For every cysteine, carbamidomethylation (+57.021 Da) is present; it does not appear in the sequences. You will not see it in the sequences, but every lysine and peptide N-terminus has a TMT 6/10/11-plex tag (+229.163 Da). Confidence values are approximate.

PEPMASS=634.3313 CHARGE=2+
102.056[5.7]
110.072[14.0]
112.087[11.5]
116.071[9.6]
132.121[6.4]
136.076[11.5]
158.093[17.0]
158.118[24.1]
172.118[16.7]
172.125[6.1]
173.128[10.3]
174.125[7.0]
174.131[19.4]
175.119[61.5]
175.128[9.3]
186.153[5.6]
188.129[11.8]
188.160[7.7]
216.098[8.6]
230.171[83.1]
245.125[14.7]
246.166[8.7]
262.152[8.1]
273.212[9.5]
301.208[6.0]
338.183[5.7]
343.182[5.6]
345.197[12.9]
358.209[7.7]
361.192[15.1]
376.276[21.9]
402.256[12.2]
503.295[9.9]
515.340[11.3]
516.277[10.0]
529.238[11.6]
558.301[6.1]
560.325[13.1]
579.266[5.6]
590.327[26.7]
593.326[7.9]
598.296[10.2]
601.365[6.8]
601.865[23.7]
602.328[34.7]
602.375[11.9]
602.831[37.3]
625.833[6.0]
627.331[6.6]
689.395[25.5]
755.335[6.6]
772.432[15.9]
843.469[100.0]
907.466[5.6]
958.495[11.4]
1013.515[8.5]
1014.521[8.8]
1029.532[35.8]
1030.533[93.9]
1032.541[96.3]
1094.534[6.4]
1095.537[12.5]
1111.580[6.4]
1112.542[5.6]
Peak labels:
m/z 175.12: y1
m/z 262.15: y2
m/z 503.30: y4
m/z 590.33: y5
m/z 689.40: y6
m/z 345.20: b1
m/z 579.27: b3
m/z 158.09: y1-NH3
m/z 245.13: y2-NH3
m/z 358.21: y3-NH3
m/z 112.09: imm. R-NH3
m/z 230.17: tag ion
Best candidate: DAM(+31.99)VSQLSR - 0.90
Modifications: dioxidation on M3 | Formula: C48[13C]4H91N14[15N]O19S | Theoretical neutral mass: 1266.6441 Da | Mass error: +3.1 ppm | Explained intensity: 25% | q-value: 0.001

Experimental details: The sample material stems from Mus musculus. Conditions of this sample: strain: C57BL/6 background; material: tibialis anterior muscle; health: mixed: healthy and Duchenne muscular dystrophy models; time: 16 weeks of age; multiplexed genotypes: wild type, mdx, mdx52 (3 mice each); fraction: IEF fraction 56. Cleaved with trypsin. The spectra come from Q Exactive, and fragmentation was by HCD.